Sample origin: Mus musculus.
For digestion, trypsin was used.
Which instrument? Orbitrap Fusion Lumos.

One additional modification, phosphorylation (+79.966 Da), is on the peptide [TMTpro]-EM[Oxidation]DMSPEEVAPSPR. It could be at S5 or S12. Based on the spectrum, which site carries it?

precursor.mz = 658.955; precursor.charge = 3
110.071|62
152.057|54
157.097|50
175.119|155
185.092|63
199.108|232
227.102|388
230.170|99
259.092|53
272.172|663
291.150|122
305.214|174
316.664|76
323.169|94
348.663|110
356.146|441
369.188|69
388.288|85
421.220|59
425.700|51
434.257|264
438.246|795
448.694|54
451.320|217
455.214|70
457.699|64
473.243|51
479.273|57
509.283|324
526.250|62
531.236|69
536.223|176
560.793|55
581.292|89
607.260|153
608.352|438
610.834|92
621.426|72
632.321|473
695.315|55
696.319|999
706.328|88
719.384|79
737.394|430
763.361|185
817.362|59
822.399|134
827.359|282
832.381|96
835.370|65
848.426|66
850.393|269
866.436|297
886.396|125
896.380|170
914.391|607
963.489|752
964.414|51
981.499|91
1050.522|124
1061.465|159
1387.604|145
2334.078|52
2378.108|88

The peptide is [TMTpro]-EM[Oxidation]DMSPEEVAPS[Phospho]PR; the site is S12. Putting the modification on S12 matches y4 at 536.223, b5 at 914.391 and y9 at 1061.465; putting it on S5 does not.

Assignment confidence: very strong, 99%
Peak assignments:
- y1, 175.119
- y2, 272.172
- y4, 536.223
- y5, 607.260
- y6, 706.328
- y7, 835.370
- y8, 964.414
- y9, 1061.465
- y9 2+, 531.236
- b1, 434.257
- b2, 581.292
- b3, 696.319
- b4, 827.359
- b5, 914.391
- y4-H3PO4, 438.246
- y5-H3PO4, 509.283
- y6-H3PO4, 608.352
- y7-H3PO4, 737.394
- y7-H2O, 817.362
- y8-H3PO4, 866.436
- y9-H3PO4, 963.489
- y10-H3PO4, 1050.522
- b3-CH4SO, 632.321
- b4-CH4SO, 763.361
- b5-CH4SO, 850.393
- b5-H2O, 896.380
- a5, 886.396
- SP-CO internal, 157.097
- SP internal, 185.092
- PE-CO internal, 199.108
- PE internal, 227.102
- EE internal, 259.092
- PEE internal, 356.146
- PEEV internal, 455.214
- PEEVA internal, 526.250
- cleaved tag, 305.214